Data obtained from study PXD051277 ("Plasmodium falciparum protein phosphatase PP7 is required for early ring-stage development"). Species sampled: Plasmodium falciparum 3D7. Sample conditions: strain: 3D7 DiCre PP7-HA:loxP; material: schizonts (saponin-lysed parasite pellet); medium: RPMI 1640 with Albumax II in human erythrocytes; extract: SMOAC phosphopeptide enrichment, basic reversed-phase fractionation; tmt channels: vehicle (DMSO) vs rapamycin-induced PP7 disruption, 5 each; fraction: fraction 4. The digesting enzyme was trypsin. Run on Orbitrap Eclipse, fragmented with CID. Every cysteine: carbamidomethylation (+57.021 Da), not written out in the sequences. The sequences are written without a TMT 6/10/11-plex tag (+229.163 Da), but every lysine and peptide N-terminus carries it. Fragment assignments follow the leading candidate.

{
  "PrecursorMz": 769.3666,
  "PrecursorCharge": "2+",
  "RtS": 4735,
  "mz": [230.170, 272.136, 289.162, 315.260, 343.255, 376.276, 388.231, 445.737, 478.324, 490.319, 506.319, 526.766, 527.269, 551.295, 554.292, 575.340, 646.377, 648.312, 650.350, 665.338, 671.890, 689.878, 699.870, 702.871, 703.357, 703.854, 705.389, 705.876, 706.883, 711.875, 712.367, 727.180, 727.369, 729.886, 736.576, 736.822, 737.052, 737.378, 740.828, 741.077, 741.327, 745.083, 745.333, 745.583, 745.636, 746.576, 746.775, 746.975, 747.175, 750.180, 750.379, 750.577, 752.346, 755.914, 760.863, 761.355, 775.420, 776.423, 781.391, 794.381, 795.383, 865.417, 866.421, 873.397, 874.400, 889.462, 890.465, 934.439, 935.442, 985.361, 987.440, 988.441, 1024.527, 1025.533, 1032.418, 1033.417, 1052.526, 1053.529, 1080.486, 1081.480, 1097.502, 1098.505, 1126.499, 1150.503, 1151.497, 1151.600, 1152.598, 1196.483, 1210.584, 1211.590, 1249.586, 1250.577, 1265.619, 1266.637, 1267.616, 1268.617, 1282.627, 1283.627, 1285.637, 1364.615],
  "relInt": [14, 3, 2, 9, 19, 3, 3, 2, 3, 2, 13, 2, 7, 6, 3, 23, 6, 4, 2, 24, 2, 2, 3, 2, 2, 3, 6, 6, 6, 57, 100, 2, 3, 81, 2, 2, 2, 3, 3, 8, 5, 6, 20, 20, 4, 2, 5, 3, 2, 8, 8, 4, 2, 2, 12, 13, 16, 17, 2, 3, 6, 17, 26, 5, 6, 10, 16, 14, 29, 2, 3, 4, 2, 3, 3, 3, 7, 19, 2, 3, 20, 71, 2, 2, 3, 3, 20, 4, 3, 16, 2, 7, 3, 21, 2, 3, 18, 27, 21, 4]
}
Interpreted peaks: 289.162 -> y2 +NR, 388.231 -> y3 +V, 551.295 -> y4 +Y, 665.338 -> y5 +N, 794.381 -> y6 +E, 865.417 -> y7 +A, 1032.418 -> y8 +S(ph), 343.255 -> b1 +I, 506.319 -> b2 +Y, 873.397 -> b5 +S(ph)AE, 987.440 -> b6 +N, 1150.503 -> b7 +Y, 272.136 -> y2-NH3, 648.312 -> y5-NH3, 934.439 -> y8-H3PO4, 1097.502 -> y9-H3PO4, 575.340 -> b3-H3PO4, 646.377 -> b4-H3PO4, 775.420 -> b5-H3PO4, 889.462 -> b6-H3PO4, 1052.526 -> b7-H3PO4, 1151.600 -> b8-H3PO4, 315.260 -> a1, 478.324 -> a2, 230.170 -> cleaved tag, 874.400 -> b5 isotope, 1033.417 -> y8 isotope
Rank 1: IYS(ph)AENYVNR [99%]
Formula: C62[13C]4H102N16[15N]O23P
Calculated monoisotopic mass: 1536.7177 Da
Share of listed intensity explained: 23%
Protein match: Uncharacterized protein (PF3D7_1227700, Q8I5E1)
Organism: Plasmodium falciparum
Neutral mass: 1536.719 Da